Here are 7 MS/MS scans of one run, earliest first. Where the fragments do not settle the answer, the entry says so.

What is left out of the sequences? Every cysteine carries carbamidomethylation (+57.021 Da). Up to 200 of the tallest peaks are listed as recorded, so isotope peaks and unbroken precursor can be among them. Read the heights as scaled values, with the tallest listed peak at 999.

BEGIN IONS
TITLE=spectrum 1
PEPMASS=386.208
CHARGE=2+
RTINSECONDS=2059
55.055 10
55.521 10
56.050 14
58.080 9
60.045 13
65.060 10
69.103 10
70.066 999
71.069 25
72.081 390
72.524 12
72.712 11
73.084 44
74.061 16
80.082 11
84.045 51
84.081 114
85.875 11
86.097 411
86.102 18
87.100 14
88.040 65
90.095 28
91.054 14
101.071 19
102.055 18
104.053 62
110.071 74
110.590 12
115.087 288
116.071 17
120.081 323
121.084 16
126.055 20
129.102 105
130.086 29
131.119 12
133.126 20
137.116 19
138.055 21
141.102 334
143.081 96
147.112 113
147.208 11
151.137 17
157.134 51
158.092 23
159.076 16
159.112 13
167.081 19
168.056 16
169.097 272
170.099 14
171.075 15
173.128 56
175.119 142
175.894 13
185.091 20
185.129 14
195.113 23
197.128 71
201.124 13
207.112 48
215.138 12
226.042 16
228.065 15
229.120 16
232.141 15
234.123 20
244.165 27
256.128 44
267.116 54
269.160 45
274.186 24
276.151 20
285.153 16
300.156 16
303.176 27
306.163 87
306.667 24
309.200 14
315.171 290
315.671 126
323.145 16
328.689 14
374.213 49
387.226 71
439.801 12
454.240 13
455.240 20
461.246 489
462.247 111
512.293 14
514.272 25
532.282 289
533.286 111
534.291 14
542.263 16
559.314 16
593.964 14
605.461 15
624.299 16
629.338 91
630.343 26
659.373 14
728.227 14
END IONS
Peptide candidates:
#1 [Carbamyl]-VPASAAGR, probability 99%
Monoisotopic mass: 770.4035 Da
Fragment annotation:
m/z 70.066: immonium P
m/z 461.246: y5
m/z 72.081: immonium V
m/z 141.102: int(PA-28)
m/z 315.171: y7^2
m/z 532.282: y6
m/z 115.087: a1
m/z 169.097: int(PA)
m/z 175.119: y1
m/z 315.671: y7^2 isotope
m/z 462.247: y5 isotope
m/z 533.286: y6 isotope
m/z 143.081: b1
m/z 629.338: y7
m/z 306.163: y7-18^2
m/z 374.213: y4
m/z 73.084: immonium V isotope
m/z 256.128: int(PAS)
m/z 303.176: y3
m/z 630.343: y7 isotope
m/z 514.272: y6-18
m/z 71.069: immonium P isotope
m/z 306.667: y7-18^2 isotope
m/z 158.092: y1-17
m/z 159.076: int(AS)
m/z 232.141: y2
m/z 170.099: int(PA) isotope
m/z 534.291: y6 2nd isotope
m/z 60.045: immonium S

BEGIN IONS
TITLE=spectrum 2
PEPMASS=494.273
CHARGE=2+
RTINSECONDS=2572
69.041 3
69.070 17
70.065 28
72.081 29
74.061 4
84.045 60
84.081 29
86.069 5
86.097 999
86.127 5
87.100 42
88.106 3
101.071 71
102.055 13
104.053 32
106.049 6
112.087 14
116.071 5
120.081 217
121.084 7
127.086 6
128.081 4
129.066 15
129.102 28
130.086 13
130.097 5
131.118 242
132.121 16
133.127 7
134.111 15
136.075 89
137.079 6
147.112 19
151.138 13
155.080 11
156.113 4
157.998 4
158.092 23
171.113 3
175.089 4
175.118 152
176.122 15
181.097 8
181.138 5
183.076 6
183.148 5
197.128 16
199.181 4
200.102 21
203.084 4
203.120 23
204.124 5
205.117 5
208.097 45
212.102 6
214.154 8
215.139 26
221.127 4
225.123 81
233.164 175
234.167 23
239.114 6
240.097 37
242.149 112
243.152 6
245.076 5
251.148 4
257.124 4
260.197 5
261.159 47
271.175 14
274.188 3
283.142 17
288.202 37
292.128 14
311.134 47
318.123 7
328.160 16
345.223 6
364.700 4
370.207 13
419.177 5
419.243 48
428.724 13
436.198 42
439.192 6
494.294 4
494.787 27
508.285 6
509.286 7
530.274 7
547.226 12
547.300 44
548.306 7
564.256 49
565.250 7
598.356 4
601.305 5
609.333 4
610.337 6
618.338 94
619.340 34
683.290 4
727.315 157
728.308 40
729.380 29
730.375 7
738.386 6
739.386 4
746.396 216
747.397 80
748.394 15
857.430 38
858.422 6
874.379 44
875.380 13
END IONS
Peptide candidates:
#1 LQQAQMLR, probability 98%
Monoisotopic mass: 986.5331 Da
Fragment annotation:
m/z 86.097: immonium L/I
m/z 746.396: y6
m/z 175.118: y1
m/z 242.149: b2
m/z 618.338: y5
m/z 225.123: b2-17
m/z 747.397: y6 isotope
m/z 101.071: immonium Q
m/z 84.045: immonium Q-17
m/z 419.243: y3
m/z 547.300: y4
m/z 87.100: immonium L/I isotope
m/z 857.430: y7-17
m/z 288.202: y2
m/z 619.340: y5 isotope
m/z 104.053: immonium M
m/z 158.092: y1-17
m/z 200.102: int(QA)
m/z 328.160: int(QQA)
m/z 176.122: y1 isotope
m/z 748.394: y6 2nd isotope
m/z 271.175: y2-17
m/z 112.087: immonium R-17
m/z 370.207: b3
m/z 214.154: a2
m/z 548.306: y4 isotope
m/z 530.274: y4-17
m/z 243.152: b2 isotope
m/z 601.305: y5-17
m/z 257.124: int(QQ)

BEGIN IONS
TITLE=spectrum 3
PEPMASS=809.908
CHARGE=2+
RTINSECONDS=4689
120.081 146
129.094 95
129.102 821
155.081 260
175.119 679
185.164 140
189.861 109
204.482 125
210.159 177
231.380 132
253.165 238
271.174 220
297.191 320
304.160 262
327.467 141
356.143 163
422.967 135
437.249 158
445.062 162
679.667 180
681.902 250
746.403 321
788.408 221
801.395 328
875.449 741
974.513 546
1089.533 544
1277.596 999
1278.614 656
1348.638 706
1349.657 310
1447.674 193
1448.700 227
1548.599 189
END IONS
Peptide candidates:
#1 [Carbamyl]-KVAGMDVELTVEER, probability 99%
Monoisotopic mass: 1617.8032 Da
Fragment annotation:
m/z 1277.596: y11
m/z 875.449: y7
m/z 1348.638: y12
m/z 175.119: y1
m/z 974.513: y8
m/z 1089.533: y9
m/z 801.395: precursor-17^2
m/z 746.403: y6
m/z 304.160: y2
m/z 253.165: b2-18
m/z 271.174: b2

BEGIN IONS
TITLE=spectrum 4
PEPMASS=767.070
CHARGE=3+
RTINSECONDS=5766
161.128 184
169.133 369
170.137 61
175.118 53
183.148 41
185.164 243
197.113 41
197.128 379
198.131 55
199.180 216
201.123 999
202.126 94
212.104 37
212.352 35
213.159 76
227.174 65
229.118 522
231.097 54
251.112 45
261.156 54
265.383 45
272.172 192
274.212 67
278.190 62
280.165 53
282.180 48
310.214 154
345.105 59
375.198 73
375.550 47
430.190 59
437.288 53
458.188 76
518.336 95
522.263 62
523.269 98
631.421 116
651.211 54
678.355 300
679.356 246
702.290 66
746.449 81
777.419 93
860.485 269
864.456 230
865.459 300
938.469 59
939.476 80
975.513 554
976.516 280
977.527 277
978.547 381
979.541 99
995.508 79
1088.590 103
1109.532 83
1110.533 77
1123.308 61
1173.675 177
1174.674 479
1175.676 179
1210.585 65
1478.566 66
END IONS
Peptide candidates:
#1 [Acetyl]-EDIQLKDLEPVLSVGVFNNK, probability 90%
Monoisotopic mass: 2298.2107 Da
Fragment annotation:
m/z 678.355: y6
m/z 679.356: y6 isotope
m/z 864.456: y8
m/z 1173.675: y11
m/z 777.419: y7
m/z 1109.532: b9-17
m/z 1110.533: b9-17 isotope
m/z 375.198: y3
m/z 522.263: y4
m/z 261.156: y2

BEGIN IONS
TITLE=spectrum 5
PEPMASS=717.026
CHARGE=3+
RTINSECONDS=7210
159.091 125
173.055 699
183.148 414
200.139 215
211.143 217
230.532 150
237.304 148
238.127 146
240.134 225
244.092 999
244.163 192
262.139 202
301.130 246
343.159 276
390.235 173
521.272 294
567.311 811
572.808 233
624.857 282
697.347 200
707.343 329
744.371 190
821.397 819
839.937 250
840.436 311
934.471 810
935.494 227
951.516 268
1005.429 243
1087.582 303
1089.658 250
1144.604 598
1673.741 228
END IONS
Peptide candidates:
#1 [Carbamyl]-EAVEKEFEPLLNWMKDK, probability 99%
Monoisotopic mass: 2148.0561 Da
Fragment annotation:
m/z 244.092: b2
m/z 821.397: y6
m/z 934.471: y7
m/z 173.055: b1
m/z 1144.604: y9
m/z 183.148: int(PL-28)
m/z 707.343: y5
m/z 521.272: y4
m/z 343.159: b3
m/z 301.130: int(NW)
m/z 1005.429: b8
m/z 572.808: y9^2
m/z 211.143: int(PL)
m/z 262.139: y2
m/z 390.235: y3
m/z 159.091: immonium W

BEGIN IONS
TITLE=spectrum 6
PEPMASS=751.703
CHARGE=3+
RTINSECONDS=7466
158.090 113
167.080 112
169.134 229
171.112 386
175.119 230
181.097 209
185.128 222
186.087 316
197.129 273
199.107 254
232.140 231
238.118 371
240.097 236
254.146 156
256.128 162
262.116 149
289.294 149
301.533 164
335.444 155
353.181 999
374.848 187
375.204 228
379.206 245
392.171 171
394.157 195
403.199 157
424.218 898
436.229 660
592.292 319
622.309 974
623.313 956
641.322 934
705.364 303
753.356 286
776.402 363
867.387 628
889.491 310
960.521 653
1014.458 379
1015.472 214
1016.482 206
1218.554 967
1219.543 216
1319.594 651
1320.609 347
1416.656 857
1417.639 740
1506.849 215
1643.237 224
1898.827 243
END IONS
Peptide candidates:
#1 QQLAAEPVPTGFFNMWGFGR, probability 99%
Monoisotopic mass: 2252.0837 Da
Fragment annotation:
m/z 353.181: b3-17
m/z 622.309: y5
m/z 1218.554: y10
m/z 641.322: b6
m/z 424.218: b4-17
m/z 1416.656: y12
m/z 436.229: y4
m/z 1319.594: y11
m/z 867.387: y7
m/z 171.112: int(PT-28)
m/z 1014.458: y8
m/z 238.118: int(PTG-18)
m/z 1320.609: y11 isotope
m/z 753.356: y6
m/z 197.129: int(PV)
m/z 199.107: int(PT)
m/z 379.206: y3
m/z 240.097: b2-17
m/z 232.140: y2
m/z 175.119: y1
m/z 169.134: int(PV-28)
m/z 185.128: int(LA)
m/z 181.097: int(PT-18)
m/z 256.128: int(PTG)
m/z 403.199: int(PTGF)
m/z 262.116: int(FN)
m/z 158.090: y1-17

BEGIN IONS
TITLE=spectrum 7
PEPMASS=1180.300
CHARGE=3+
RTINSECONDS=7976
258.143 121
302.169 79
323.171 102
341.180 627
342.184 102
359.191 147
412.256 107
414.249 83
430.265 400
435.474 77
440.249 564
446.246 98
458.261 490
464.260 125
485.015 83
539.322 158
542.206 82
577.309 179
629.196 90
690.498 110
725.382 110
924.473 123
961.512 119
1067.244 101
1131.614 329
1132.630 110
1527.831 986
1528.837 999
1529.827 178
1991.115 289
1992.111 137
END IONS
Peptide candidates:
#1 SLTGVVNAQALTSAFSPHTKPWIGLAEALGTLMR via the M+1 peak, probability 50%
Fragment annotation:
m/z 1528.837: y14 isotope
m/z 1527.831: y14
m/z 341.180: b4-18
m/z 440.249: b5-18
m/z 458.261: b5
m/z 430.265: a5
m/z 1131.614: y11
m/z 577.309: y5
m/z 539.322: b6-18
m/z 359.191: b4
m/z 464.260: int(PHTK)
m/z 924.473: b10-17
m/z 258.143: int(TGV)
m/z 961.512: y9
m/z 725.382: b8-17
m/z 342.184: b4-18 isotope
m/z 302.169: b3

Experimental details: Species: Homo sapiens. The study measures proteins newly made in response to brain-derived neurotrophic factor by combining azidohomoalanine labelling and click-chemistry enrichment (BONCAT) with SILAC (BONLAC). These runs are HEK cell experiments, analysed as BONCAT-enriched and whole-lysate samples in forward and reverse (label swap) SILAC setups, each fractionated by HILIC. Recorded for this sample: material: cultured cells; fraction: HILIC fraction 12. Cleaved with trypsin. Fragmentation technique: HCD.